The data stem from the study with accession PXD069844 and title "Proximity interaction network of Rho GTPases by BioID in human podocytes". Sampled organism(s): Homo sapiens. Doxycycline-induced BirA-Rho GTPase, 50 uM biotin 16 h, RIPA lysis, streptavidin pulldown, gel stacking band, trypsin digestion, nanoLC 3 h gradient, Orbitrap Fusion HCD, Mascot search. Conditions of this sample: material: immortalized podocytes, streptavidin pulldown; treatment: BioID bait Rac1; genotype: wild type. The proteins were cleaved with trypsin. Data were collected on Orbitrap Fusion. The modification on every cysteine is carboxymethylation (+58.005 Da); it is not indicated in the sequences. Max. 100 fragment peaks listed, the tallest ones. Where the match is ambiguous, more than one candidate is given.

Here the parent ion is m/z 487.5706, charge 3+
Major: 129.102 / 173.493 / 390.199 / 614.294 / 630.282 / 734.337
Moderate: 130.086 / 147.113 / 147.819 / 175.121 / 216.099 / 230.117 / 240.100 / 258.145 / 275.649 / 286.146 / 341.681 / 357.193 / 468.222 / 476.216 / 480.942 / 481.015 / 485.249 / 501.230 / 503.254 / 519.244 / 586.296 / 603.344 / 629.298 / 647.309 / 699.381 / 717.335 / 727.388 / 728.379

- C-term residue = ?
  K = lysine.

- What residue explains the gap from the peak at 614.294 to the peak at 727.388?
  The gap comes to 113.094. The residue that fits is leucine or isoleucine (L/I), residue mass 113.084.

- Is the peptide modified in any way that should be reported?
  Nope.

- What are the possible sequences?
  ERAEQLSQENEK [99%]

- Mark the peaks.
  129.102 y1-H2O, 130.086 y1-NH3, 147.113 y1, 216.099 internal SQ, 258.145 y2-H2O, 286.146 b2, 357.193 b3, 390.199 y3, 468.222 b4-H2O, 485.249 internal RAEQ, 501.230 y4-H2O, 519.244 y4, 586.296 a5, 614.294 b5, 629.298 y5-H2O, 630.282 y5-NH3, 647.309 y5, 699.381 a6, 727.388 b6, 734.337 y6

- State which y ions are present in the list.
  y1, y3, y4, y5 and y6.